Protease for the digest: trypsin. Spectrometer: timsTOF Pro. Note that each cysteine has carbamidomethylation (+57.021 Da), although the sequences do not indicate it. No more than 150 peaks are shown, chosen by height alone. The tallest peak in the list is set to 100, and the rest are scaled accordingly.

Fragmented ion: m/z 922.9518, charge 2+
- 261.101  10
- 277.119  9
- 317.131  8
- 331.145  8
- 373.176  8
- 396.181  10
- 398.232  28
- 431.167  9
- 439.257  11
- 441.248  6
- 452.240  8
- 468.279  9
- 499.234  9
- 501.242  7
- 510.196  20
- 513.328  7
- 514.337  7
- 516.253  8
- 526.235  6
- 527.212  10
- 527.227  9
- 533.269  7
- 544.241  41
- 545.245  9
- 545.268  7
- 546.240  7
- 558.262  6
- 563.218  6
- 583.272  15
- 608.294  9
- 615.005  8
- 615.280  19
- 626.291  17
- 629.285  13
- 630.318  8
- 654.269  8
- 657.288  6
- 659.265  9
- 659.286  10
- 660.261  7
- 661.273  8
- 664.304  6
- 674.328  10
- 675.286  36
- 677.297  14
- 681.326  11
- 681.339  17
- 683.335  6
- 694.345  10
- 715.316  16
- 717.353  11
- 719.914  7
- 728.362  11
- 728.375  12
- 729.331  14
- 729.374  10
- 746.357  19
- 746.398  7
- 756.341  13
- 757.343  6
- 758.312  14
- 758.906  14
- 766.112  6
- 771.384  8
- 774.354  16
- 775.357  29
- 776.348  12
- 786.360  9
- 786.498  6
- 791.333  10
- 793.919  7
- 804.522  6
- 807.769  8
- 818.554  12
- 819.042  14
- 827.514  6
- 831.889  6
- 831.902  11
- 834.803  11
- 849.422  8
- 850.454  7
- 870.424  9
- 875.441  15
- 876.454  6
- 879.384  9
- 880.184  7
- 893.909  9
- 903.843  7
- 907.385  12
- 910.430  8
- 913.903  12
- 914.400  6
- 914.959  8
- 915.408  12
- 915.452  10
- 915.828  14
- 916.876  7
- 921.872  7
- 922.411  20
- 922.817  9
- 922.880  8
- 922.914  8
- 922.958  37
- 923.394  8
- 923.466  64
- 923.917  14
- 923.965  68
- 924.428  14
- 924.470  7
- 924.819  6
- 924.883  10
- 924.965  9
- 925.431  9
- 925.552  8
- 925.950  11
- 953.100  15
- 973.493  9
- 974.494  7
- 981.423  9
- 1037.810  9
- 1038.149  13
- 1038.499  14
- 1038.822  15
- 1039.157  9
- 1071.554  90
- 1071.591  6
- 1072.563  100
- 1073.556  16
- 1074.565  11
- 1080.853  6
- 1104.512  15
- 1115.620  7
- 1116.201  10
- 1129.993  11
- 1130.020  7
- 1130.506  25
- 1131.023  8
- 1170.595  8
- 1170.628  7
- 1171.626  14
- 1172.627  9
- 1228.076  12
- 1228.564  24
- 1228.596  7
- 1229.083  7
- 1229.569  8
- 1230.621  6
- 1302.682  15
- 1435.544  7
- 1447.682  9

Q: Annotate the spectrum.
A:
398.23,y4
558.26,y5 +C
615.28,y6 +G
728.38,y7 +I
875.44,y8 +F
1071.55,y10 +PV
1170.63,y11 +V
317.13,b3 +MQG
431.17,b4 +N
544.24,b5 +L
675.29,b6 +M
774.35,b7 +V
1230.62,b11
1447.68,b13 +GC
526.24,b5-18
527.23,b5-17
657.29,b6-18
756.34,b7-18
516.25,a5
922.96,prec^2
545.25,b5 13C
729.37,y7 13C
757.34,b7-18 13C
923.47,prec^2 13C
923.97,prec^2 13C2
924.47,prec^2 13C3
1072.56,y10 13C

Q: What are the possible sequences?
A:
#1 MQGNLMVPVFIGCPPGK (confident, 99%)